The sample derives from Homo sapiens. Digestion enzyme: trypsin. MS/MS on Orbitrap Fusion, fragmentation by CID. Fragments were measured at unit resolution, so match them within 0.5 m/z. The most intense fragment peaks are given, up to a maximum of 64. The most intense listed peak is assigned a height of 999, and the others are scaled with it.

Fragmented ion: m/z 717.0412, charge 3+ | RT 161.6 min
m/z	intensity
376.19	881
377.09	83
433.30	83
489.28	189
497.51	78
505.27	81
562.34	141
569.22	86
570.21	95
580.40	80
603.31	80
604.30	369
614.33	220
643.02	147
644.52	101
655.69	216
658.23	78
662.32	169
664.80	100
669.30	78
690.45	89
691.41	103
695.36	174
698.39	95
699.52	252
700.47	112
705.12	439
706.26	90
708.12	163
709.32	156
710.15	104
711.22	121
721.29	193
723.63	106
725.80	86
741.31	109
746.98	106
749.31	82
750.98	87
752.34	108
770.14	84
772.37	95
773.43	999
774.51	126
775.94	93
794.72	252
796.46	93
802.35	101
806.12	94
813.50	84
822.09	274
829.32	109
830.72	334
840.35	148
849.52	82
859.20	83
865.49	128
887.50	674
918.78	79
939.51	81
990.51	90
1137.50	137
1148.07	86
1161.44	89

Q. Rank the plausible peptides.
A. [TMT6plex]-FALNGEEFM[Oxidation]NFDLK[TMT6plex]
Estimated confidence: very high
Other candidates: none found

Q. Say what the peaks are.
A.
- y1, 376.19
- y5^2, 433.30
- y2, 489.28
- b8^2, 569.22
- y7^2, 580.40
- y3, 604.30
- b9^2, 643.02
- b4-NH3, 658.23
- p-H2O^3, 711.22
- b11^2, 773.43
- y11^2, 794.72
- b12^2, 830.72
- y5, 865.49
- b13^2, 887.50
- b7, 990.51
- b8, 1137.50

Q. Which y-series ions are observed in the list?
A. y1, y2, y3, y5, y7 and y11.

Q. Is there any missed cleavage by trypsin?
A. No site was missed.

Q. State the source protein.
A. IgG receptor FcRn large subunit p51 (FCGRT, P55899), residues 133 to 146.

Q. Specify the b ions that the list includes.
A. b7, b8, b9, b11, b12 and b13.